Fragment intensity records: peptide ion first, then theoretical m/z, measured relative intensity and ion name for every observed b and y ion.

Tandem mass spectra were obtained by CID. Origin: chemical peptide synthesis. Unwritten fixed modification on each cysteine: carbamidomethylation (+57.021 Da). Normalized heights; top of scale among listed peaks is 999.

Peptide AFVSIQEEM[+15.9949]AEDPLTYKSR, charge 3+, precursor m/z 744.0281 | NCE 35
```
(219.11 38) [b2],
(262.15 1) [y2],
(277.16 1) [y4²⁺],
(318.18 59) [b3],
(384.22 6) [y6²⁺],
(390.25 10) [y3],
(405.21 26) [b4],
(432.75 50) [y7²⁺],
(490.26 42) [y8²⁺],
(518.30 25) [b5],
(553.31 10) [y4],
(554.79 23) [y9²⁺],
(590.30 20) [y10²⁺],
(646.36 17) [b6],
(654.36 11) [y5],
(663.82 25) [y11²⁺],
(728.34 53) [y12²⁺],
(767.44 5) [y6],
(775.40 19) [b7],
(792.86 155) [y13²⁺],
(856.89 508) [y14²⁺],
(864.49 46) [y7],
(904.44 14) [b8],
(913.44 236) [y15²⁺],
(956.95 999) [y16²⁺],
(979.52 3) [y8],
(984.97 1) [b17²⁺],
(1006.49 680) [y17²⁺],
(1028.48 1) [b18²⁺],
(1051.48 11) [b9],
(1080.02 3) [y18²⁺],
(1108.56 1) [y9],
(1122.51 7) [b10],
(1251.56 12) [b11],
(1326.64 1) [y11],
(1366.58 14) [b12],
(1455.68 1) [y12],
(1576.72 3) [b14]
```

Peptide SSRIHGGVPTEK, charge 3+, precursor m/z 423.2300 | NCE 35
```
(147.11 160) [y1],
(166.09 9) [b3²⁺],
(175.07 38) [b2],
(189.11 2) [y3²⁺],
(222.63 23) [b4²⁺],
(237.63 191) [y4²⁺],
(276.16 60) [y2],
(287.17 26) [y5²⁺],
(291.16 654) [b5²⁺],
(315.68 23) [y6²⁺],
(319.67 283) [b6²⁺],
(331.17 89) [b3],
(344.19 23) [y7²⁺],
(348.18 538) [b7²⁺],
(377.20 68) [y3],
(397.72 979) [b8²⁺],
(412.72 233) [y8²⁺],
(444.26 84) [b4],
(446.24 130) [b9²⁺],
(469.26 39) [y9²⁺],
(474.26 999) [y4],
(496.77 212) [b10²⁺],
(547.31 198) [y10²⁺],
(561.29 733) [b11²⁺],
(573.32 65) [y5],
(581.32 200) [b5],
(590.83 90) [y11²⁺],
(630.35 143) [y6],
(638.34 23) [b6],
(687.37 549) [y7],
(695.36 64) [b7],
(794.43 430) [b8],
(992.53 8) [b10]
```

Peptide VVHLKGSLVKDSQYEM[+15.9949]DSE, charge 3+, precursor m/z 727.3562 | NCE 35
```
(225.15 11) [b4²⁺],
(235.09 45) [y2],
(289.19 1) [b5²⁺],
(336.20 38) [b3],
(350.12 52) [y3],
(361.22 8) [b7²⁺],
(417.76 18) [b8²⁺],
(449.29 38) [b4],
(467.30 81) [b9²⁺],
(497.15 237) [y4],
(531.35 130) [b10²⁺],
(577.38 48) [b5],
(588.86 176) [b11²⁺],
(624.24 88) [y10²⁺],
(626.20 151) [y5],
(632.37 138) [b12²⁺],
(673.77 154) [y11²⁺],
(696.40 376) [b13²⁺],
(730.32 6) [y12²⁺],
(773.83 99) [y13²⁺],
(777.94 389) [b14²⁺],
(789.26 142) [y6],
(802.34 51) [y14²⁺],
(834.52 137) [b8],
(842.46 999) [b15²⁺],
(915.97 557) [b16²⁺],
(917.32 131) [y7],
(922.93 72) [y16²⁺],
(933.59 181) [b9],
(973.49 619) [b17²⁺],
(991.46 186) [y17²⁺],
(1004.35 52) [y8],
(1017.00 488) [b18²⁺],
(1041.00 10) [y18²⁺],
(1061.68 15) [b10],
(1119.38 52) [y9],
(1176.71 26) [b11],
(1247.47 25) [y10],
(1263.74 4) [b12],
(1346.54 8) [y11]
```

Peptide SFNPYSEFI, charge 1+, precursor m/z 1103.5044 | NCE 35
```
(349.15 7) [b3],
(408.21 4) [y3],
(446.20 13) [b4],
(495.24 14) [y4],
(609.27 88) [b5],
(658.31 15) [y5],
(696.30 85) [b6],
(755.36 872) [y6],
(825.34 489) [b7],
(869.40 261) [y7],
(972.41 999) [b8],
(1016.47 3) [y8]
```

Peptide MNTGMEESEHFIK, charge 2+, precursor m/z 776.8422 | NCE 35
```
(246.09 61) [b2],
(260.20 45) [y2],
(347.14 57) [b3],
(404.16 29) [b4],
(407.27 156) [y3],
(445.22 4) [y7²⁺],
(535.20 34) [b5],
(544.32 207) [y4],
(575.27 50) [y9²⁺],
(603.78 112) [y10²⁺],
(647.25 122) [b11²⁺],
(654.30 999) [y11²⁺],
(664.24 42) [b6],
(673.37 104) [y5],
(703.79 58) [b12²⁺],
(711.32 332) [y12²⁺],
(760.40 410) [y6],
(793.29 26) [b7],
(880.32 17) [b8],
(889.44 352) [y7],
(1009.36 19) [b9],
(1018.48 617) [y8],
(1146.42 181) [b10],
(1149.52 194) [y9],
(1206.55 365) [y10],
(1293.49 155) [b11],
(1307.59 257) [y11],
(1406.57 300) [b12],
(1421.64 27) [y12]
```

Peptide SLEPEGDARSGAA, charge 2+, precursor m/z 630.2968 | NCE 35
```
(201.12 74) [b2],
(218.11 2) [y3],
(305.15 17) [y4],
(324.16 7) [y7²⁺],
(330.17 122) [b3],
(417.19 8) [y9²⁺],
(427.22 8) [b4],
(461.25 44) [y5],
(465.72 999) [y10²⁺],
(478.23 5) [b9²⁺],
(521.74 57) [b10²⁺],
(530.24 238) [y11²⁺],
(532.28 80) [y6],
(550.25 18) [b11²⁺],
(556.26 29) [b5],
(585.77 168) [b12²⁺],
(586.78 23) [y12²⁺],
(613.28 33) [b6],
(647.31 23) [y7],
(704.33 77) [y8],
(728.31 33) [b7],
(799.35 15) [b8],
(833.37 21) [y9],
(930.43 748) [y10],
(955.45 29) [b9],
(1042.48 12) [b10],
(1059.47 46) [y11],
(1099.50 8) [b11]
```

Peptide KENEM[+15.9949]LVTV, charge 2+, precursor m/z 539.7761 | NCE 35
```
(219.13 470) [y2],
(251.12 3) [b4²⁺],
(258.14 4) [b2],
(318.20 29) [y3],
(324.64 2) [b5²⁺],
(372.19 8) [b3],
(381.18 18) [b6²⁺],
(430.71 81) [b7²⁺],
(431.29 50) [y4],
(481.24 760) [b8²⁺],
(501.23 21) [b4],
(578.32 13) [y5],
(648.27 42) [b5],
(707.36 4) [y6],
(761.35 101) [b6],
(821.41 6) [y7],
(860.42 999) [b7],
(950.45 1) [y8],
(961.47 123) [b8]
```